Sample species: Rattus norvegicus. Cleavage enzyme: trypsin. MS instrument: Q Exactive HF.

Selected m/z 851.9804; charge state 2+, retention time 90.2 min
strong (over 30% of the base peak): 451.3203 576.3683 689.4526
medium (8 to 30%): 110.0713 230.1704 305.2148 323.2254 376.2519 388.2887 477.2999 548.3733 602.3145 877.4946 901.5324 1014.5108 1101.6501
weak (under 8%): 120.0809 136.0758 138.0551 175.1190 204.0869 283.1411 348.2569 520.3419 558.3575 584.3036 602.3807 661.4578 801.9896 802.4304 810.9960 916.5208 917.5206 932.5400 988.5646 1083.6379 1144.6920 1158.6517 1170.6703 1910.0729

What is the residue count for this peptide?
Length: 10 residues.

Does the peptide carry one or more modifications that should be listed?
Yes, the peptide has a TMTpro tag on the N-terminus, trioxidation on C9 and a TMTpro tag on K10.

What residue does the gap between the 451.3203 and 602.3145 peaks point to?
The peaks are 150.9942 apart, matching cysteine (C) with trioxidation with residue mass 150.9939.

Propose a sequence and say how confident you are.
1. (tmtpro)-ATVIPDSLC(triox)K(tmtpro) (confidence 90%)

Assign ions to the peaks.
305.2148 cleaved tag | 348.2569 a1+ | 376.2519 b1+ | 451.3203 y1+ | 477.2999 b2+ | 548.3733 a3+ | 558.3575 b3-H2O+ | 576.3683 b3+ | 584.3036 y2-H2O+ | 602.3145 y2+ | 661.4578 a4+ | 689.4526 b4+ | 802.4304 y4+ | 901.5324 b6+ | 988.5646 b7+ | 1014.5108 y6+ | 1083.6379 b8-H2O+ | 1101.6501 b8+